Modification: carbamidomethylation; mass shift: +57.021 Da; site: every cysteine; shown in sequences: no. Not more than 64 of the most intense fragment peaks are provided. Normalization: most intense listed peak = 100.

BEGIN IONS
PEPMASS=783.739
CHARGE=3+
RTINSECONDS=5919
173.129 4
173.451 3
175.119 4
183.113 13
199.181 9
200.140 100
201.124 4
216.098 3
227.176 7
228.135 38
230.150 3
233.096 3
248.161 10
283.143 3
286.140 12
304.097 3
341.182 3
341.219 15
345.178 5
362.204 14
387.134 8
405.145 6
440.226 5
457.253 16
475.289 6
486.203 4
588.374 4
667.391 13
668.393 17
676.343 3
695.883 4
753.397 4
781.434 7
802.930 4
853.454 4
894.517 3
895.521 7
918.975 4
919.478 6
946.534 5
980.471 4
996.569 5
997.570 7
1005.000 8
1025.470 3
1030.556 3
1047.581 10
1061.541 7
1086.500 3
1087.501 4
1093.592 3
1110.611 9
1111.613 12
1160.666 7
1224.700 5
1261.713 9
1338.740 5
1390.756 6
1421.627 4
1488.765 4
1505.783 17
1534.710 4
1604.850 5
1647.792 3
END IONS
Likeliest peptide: NIIGDMTVDETLTSRDIINTK, probability 99%
Calculated mass: 2348.1893 Da | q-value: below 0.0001 | Source protein: SPFH/Band 7/PHB domain protein (HMPREF0397_1662, D5REM7) | Taxon: Fusobacterium nucleatum | Neutral mass: 2348.195 Da | Stretches of unproven order: N1-I2, G4-D5, S14-D16, T20-K21
Fragment ions: int TV-28 at 173.13 | int TV-18 at 183.11 | int II-28 at 199.18 | a(2) at 200.14 | int TV at 201.12 | int NT at 216.10 | int II at 227.18 | b(2) at 228.14 | y(2)-18 at 230.15 | int MT at 233.10 | y(2) at 248.16 | int IGD at 286.14 | int GDM at 304.10 | b(3) at 341.22 | y(3)-17 at 345.18 | y(3) at 362.20 | int GDMT at 405.15 | y(4) at 475.29 | y(5) at 588.37 | y(12)(2+) at 695.88 | y(13)(2+) at 753.40 | y(14)(2+) at 802.93 | y(15)(2+) at 853.45 | y(16)(2+) at 918.98 | y(16)(2+) isotope at 919.48 | y(8) at 946.53 | y(18)(2+) at 1005.00 | y(9)-17 at 1030.56 | y(9) at 1047.58 | y(19)(2+) at 1061.54 | y(10) at 1160.67 | y(11) at 1261.71 | y(12) at 1390.76 | y(13)-17 at 1488.77 | y(13) at 1505.78 | y(14) at 1604.85

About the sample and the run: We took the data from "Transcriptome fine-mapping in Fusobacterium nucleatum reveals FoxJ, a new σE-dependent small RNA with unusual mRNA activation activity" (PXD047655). This one is from Fusobacterium nucleatum subsp. nucleatum ATCC 23726. Proteins were subjected to digestion with trypsin. MS2 spectra: HCD, acquired on Orbitrap Fusion.